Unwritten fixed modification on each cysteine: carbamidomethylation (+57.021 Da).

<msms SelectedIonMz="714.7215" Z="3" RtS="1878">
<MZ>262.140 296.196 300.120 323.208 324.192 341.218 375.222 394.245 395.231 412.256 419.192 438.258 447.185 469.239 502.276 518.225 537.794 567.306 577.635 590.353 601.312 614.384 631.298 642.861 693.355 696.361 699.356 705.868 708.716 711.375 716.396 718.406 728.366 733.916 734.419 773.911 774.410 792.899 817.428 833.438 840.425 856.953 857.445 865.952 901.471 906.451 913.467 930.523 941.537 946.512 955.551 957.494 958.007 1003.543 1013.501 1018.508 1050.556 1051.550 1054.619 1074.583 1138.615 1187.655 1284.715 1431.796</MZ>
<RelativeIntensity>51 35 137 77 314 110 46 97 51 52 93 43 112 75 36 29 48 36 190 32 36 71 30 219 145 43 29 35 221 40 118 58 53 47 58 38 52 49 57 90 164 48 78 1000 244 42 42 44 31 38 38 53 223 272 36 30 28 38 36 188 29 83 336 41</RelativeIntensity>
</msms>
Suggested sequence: QVLAPSDFPLAGLDQSKLDK (0.99)
Modified residues: none
Formula: C96H156N24O31
Calculated mass: 2141.1368 Da
Precursor mass error: +2.7 ppm
From protein: Non-ribosomal peptide synthase (MXAN_4598, Q1D3K7)
Residues: 1489-1508
Protein's organism: Myxococcus xanthus
Measured neutral mass: 2141.143 Da
Peak assignments:
- 262.140: y2
- 300.120: internal PSD
- 323.208: b3-H2O
- 324.192: b3-NH3
- 341.218: b3
- 375.222: y3
- 394.245: b4-H2O
- 395.231: b4-NH3
- 412.256: b4
- 447.185: internal PSDF
- 502.276: y9 2+
- 537.794: y10 2+
- 590.353: y5
- 642.861: y12 2+
- 693.355: b7-H2O
- 708.716: parent-H2O 3+
- 711.375: b7
- 716.396: y13 2+
- 718.406: y6
- 773.911: y14 2+
- 774.410: y14 2+ 13C
- 817.428: y15 2+
- 833.438: y7
- 840.425: b8-H2O
- 856.953: y16-H2O 2+
- 857.445: y16-NH3 2+
- 865.952: y16 2+
- 901.471: y17 2+
- 946.512: y8
- 958.007: y18 2+
- 1003.543: y9
- 1050.556: b10-H2O
- 1051.550: b10-NH3
- 1074.583: y10
- 1187.655: y11
- 1284.715: y12
- 1431.796: y13

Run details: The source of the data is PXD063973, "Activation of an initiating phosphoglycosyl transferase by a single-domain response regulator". Taxonomy: Myxococcus xanthus DK 1622. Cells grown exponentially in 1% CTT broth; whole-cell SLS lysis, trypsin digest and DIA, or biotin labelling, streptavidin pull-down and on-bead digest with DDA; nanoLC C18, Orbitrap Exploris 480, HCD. Conditions of this sample: strain: DK1622 background; material: cells. Peptides were generated by digestion with trypsin. Peptides were fragmented with HCD and the spectra were recorded on Orbitrap Exploris 480.